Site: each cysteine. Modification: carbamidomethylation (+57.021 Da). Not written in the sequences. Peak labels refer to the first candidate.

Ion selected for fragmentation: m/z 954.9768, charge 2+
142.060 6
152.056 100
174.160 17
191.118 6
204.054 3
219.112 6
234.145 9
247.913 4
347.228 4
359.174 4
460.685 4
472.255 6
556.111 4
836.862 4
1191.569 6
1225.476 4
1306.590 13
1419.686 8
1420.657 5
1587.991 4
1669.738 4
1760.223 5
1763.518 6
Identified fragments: 234.145 is y_2 | 347.228 is y_3 | 1191.569 is y_11 | 1306.590 is y_12 | 1419.686 is y_13 | 219.112 is b_2 | 472.255 is b_5-H2O | 191.118 is a_2
Plausible peptides:
1) AFLSAIDSEEIGDDVISK | very likely
PTMs: none
Elemental formula: C83H133N19O32
Monoisotopic mass: 1907.9364 Da
Precursor error: +1.4 ppm
Explained intensity: 25%
Bonds covered: 6 of 17
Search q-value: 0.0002
Source protein: La-related protein 1 (larp-1, D5MCN2)
Residues: 785-802
Species: Caenorhabditis elegans
Precursor neutral mass: 1907.939 Da

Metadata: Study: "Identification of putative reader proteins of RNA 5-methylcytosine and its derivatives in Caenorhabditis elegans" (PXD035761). Taxonomy: Caenorhabditis elegans. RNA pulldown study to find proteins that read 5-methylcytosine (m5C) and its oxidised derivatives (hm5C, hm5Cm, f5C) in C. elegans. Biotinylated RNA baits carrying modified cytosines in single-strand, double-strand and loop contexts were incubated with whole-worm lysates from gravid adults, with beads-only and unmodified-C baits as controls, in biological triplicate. Experimental condition: material: whole worm lysate, RNA bait pulldown; time: gravid adult; medium: NGM plates with E. coli HB101. Proteins were subjected to digestion with trypsin. Acquired on Q Exactive. Peaks come from MaxQuant's processed lists, in which most multiply charged fragments are given as 1+.